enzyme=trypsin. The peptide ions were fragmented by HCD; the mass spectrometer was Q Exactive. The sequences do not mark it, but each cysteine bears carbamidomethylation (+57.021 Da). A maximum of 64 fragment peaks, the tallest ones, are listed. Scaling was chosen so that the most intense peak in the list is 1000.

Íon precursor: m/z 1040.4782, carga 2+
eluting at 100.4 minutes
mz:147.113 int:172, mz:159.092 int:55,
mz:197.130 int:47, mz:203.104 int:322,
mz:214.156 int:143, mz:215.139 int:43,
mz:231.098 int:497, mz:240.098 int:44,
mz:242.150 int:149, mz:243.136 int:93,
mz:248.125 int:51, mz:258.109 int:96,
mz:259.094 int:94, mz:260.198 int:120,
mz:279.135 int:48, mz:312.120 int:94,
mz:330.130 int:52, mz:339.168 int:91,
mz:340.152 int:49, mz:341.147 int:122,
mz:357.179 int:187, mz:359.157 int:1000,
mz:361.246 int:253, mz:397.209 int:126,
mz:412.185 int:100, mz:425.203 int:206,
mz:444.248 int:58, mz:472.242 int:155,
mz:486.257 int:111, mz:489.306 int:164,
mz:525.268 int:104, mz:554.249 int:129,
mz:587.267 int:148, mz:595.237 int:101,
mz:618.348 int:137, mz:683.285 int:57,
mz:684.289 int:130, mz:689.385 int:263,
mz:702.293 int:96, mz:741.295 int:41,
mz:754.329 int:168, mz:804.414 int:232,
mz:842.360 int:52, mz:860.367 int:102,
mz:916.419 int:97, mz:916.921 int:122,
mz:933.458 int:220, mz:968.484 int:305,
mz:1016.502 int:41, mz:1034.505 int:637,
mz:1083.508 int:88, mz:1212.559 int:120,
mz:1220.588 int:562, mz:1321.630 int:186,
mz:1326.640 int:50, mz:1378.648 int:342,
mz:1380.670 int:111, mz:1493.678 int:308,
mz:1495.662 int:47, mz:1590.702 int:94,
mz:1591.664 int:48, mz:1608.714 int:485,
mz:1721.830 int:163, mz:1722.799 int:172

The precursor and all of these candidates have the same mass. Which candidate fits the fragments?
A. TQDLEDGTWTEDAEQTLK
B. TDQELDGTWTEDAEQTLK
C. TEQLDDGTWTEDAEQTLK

C, namely TEQLDDGTWTEDAEQTLK.

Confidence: 0.99
Annotated peaks: 147.113 [y1], 159.092 [immonium W], 197.130 [internal-TL-18], 203.104 [a2], 214.156 [internal-QL-28], 215.139 [internal-TL], 231.098 [b2], 240.098 [internal-EQ-18], 242.150 [internal-QL], 258.109 [internal-EQ], 260.198 [y2], 341.147 [b3-18], 357.179 [internal-QLD], 359.157 [b3], 361.246 [y3], 444.248 [a4], 472.242 [b4], 489.306 [y4], 587.267 [b5], 618.348 [y5], 684.289 [b6-18], 689.385 [y6], 702.293 [b6], 804.414 [y7], 842.360 [b8-18], 860.367 [b8], 916.921 [y16-17^2+], 933.458 [y8], 1016.502 [y9-18], 1034.505 [y9], 1220.588 [y10], 1321.630 [y11], 1378.648 [y12], 1493.678 [y13], 1590.702 [y14-18], 1608.714 [y14]